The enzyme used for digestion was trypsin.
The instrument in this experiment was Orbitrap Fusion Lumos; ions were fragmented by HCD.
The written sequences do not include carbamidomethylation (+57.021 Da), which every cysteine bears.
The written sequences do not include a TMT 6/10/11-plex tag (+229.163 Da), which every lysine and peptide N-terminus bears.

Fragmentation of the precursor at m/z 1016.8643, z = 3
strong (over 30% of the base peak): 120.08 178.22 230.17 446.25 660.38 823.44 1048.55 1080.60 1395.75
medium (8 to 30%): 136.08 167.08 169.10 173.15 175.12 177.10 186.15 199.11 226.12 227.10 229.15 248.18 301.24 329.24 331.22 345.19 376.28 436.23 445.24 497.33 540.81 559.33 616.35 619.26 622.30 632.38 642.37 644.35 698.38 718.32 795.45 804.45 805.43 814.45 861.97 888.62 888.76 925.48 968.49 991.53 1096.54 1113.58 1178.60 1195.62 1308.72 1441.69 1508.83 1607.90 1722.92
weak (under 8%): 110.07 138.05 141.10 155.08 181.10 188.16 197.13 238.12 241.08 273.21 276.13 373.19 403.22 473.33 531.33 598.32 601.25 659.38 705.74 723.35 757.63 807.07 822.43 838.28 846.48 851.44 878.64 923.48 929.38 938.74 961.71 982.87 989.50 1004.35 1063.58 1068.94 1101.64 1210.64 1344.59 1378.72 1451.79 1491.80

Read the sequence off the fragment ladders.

Precursor neutral mass is 3047.571 Da (m/z 1016.8643, charge state 3+).

Reading from the C-terminal end, the y series starts at water plus a proton (19.018):
y1 175.12: +156.10 = R
y3 436.23: +261.11 = a gap (could be F + N, in either order)
y? 622.30: +186.07 = a gap (could be W, or A + D, or E + G, in either order)
y? 723.35: +101.05 = T
y? 1080.60: +357.25 = K(+229.16)
y? 1308.72: +228.12 = a gap (could be D + L/I, or E + V, in either order)
y? 1395.75: +87.03 = S
y? 1508.83: +113.08 = L/I
y? 1607.90: +99.07 = V
y? 1722.92: +115.02 = D
Gap between the last y ion and the whole peptide (MH+): 1325.66 = an unread stretch

From a start of one proton (1.007), the b ions read from the N-terminal end:
b1 331.22: +330.21 = T with the terminal +229.16
b2 446.25: +115.03 = D
b3 559.33: +113.08 = L/I
b4 660.38: +101.05 = T
b5 823.44: +163.06 = Y
b7 991.53: +168.09 = a gap (could be A + P, in either order)
b8 1048.55: +57.02 = G
b9 1195.62: +147.07 = F
b11 1441.69: +246.07 = a gap (could be D + M, in either order)

The complement of y 1722.92 lies 131.05 from b 1195.62: M

Putting the steps together: TDLTY<168.09>GFMDVLS<228.12>KT<186.07><261.11>R. This is not a full sequence. Mass does not tell L from I, so L stands for either.

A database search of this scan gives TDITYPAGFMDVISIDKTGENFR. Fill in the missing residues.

PA weighs 168.090, for the gap of 168.09.
ID weighs 228.111, for the gap of 228.12.
GE weighs 186.064, for the gap of 186.07.
NF weighs 261.111, for the gap of 261.11.
Whole peptide: calculated 3047.568 Da, measured 3047.571.

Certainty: 99%
Peak annotations: 120.08 imm. F, 136.08 imm. Y, 141.10 int(PA-CO), 169.10 int(PA), 175.12 y1, 226.12 int(PAG), 230.17 intact tag, 276.13 int(AGF), 331.22 b1, 373.19 int(PAGF), 436.23 y3, 446.25 b2, 531.33 a3, 540.81 y7++, 559.33 b3, 598.32 y8++, 619.26 int(PAGFMD), 622.30 y5, 632.38 a4, 642.37 b4-H2O, 660.38 b4, 698.38 y10++, 723.35 y6, 795.45 y12-H2O++, 804.45 y12++, 805.43 b5-H2O, 823.44 b5, 861.97 y13++, 991.53 b7, 1048.55 b8, 1063.58 y7-NH3, 1080.60 y7, 1113.58 y18++, 1178.60 y8-NH3, 1195.62 b9, 1308.72 y9, 1378.72 y10-NH3, 1395.75 y10, 1441.69 b11, 1491.80 y11-NH3, 1508.83 y11, 1607.90 y12, 1722.92 y13